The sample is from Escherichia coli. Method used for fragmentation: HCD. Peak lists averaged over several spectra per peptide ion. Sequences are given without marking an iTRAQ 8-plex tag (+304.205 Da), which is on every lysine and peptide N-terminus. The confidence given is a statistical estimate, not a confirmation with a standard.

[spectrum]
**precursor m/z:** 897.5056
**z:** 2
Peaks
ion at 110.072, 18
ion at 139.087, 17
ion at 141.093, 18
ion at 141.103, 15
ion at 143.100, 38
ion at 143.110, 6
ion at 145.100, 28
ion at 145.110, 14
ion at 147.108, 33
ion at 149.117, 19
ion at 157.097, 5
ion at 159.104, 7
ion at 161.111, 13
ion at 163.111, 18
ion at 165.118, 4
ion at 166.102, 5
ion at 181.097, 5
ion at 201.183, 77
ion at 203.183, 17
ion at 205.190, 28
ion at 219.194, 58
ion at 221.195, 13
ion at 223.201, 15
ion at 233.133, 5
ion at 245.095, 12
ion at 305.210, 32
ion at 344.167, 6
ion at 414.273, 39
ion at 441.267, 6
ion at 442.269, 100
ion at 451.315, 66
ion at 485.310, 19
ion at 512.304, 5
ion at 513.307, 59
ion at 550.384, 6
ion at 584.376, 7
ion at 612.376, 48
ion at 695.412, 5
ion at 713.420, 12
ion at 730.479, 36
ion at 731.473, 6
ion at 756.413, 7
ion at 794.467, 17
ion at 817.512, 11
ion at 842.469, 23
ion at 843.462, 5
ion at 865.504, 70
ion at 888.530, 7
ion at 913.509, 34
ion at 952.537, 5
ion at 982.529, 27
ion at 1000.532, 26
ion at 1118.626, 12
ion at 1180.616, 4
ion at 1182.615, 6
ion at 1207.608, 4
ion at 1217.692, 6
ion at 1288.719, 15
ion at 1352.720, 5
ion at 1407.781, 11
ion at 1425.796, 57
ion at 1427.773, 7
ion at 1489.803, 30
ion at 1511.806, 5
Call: HAVTEASPM(ox)VK
Conf.: 0.99
Elemental formula: C64[13C]14H132N20[15N]2O23S | Calculated mass: 1792.9967 Da | Cleavages seen: 9 of 10 | Organism: Escherichia coli | Order taken from the database: P8-M9
Peak assignments: imm. H at 110.072, internal PM(ox) at 245.095, tag ion at 305.210, internal PM(ox)V at 344.167, a_1 at 414.273, b_1 at 442.269, y_1 at 451.315, a_2 at 485.310, b_2 at 513.307, y_2 at 550.384, a_3 at 584.376, b_3 at 612.376, b_4-H2O at 695.412, b_4 at 713.420, y_4-CH4SO at 730.479, y_4-CH4SO M+1 at 731.473, y_4 at 794.467, y_5-CH4SO at 817.512, b_5 at 842.469, b_5 M+1 at 843.462, parent-CH4SO++ at 865.504, y_6-CH4SO at 888.530, b_6 at 913.509, y_6 at 952.537, b_7-H2O at 982.529, b_7 at 1000.532, y_8-CH4SO at 1118.626, b_9-CH4SO at 1180.616, y_8 at 1182.615, y_9-CH4SO at 1217.692, y_10-CH4SO at 1288.719, y_10 at 1352.720